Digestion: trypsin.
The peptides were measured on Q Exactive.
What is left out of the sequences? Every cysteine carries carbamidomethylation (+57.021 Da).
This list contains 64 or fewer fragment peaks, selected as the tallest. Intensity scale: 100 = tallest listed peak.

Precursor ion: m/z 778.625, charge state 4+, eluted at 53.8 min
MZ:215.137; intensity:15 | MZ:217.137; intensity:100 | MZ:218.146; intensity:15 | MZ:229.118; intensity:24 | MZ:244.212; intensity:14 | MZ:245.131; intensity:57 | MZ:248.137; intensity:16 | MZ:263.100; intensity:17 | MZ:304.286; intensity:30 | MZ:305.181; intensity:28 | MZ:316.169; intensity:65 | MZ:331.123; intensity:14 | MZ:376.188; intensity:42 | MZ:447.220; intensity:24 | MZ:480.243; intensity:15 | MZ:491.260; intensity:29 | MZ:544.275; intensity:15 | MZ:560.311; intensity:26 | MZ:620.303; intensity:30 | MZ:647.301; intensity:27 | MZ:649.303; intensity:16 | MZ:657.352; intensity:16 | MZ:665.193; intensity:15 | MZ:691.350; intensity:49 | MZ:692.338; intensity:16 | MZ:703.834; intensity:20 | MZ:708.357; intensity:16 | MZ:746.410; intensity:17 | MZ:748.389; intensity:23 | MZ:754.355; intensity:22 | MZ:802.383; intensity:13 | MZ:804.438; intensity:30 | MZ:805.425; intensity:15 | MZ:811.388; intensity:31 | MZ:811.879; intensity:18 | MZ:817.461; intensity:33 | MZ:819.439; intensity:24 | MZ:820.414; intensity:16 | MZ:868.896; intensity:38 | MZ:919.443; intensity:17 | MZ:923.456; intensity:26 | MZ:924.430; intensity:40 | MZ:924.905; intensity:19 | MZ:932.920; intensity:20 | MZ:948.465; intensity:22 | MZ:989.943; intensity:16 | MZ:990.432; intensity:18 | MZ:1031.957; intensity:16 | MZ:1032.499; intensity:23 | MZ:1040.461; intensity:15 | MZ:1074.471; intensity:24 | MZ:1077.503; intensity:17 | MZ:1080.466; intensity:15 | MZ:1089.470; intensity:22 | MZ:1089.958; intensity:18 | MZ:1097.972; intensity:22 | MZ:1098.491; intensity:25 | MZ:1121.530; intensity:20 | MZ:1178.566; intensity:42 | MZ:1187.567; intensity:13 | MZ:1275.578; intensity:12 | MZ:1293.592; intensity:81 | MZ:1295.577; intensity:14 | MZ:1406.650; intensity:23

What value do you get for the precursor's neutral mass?
From (m/z − 1.00728) × 4 we get 3110.471 Da.

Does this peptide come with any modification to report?
None.

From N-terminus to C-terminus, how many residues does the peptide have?
The peptide is 27 residues long.

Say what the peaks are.
215.137 → internal TI
217.137 → a2
218.146 → y2
229.118 → internal DL
245.131 → b2
263.100 → internal FD
305.181 → y3
316.169 → b3
331.123 → internal DTN
376.188 → internal LFD
447.220 → internal ALFD
491.260 → y4
620.303 → y5
647.301 → y11^2+
691.350 → b6
703.834 → y12^2+
748.389 → y6
754.355 → y13^2+
802.383 → y14-18^2+
804.438 → b7
811.388 → y14^2+
819.439 → y7
868.896 → y15^2+
924.430 → y16-17^2+
932.920 → y16^2+
948.465 → y8
989.943 → y17^2+
1031.957 → y18-17^2+
1040.461 → y18^2+
1077.503 → y9
1089.470 → y19-17^2+
1097.972 → y19^2+
1178.566 → y10
1275.578 → y11-18
1293.592 → y11

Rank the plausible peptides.
1) MLALFDLIDTNQDNTIDTEEAKEWSAK [very strong, 99%]

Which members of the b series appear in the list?
b2, b3, b6 and b7.

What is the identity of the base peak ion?
m/z 217.137: a2, the first 2 residues (ML), charge 1+, minus CO.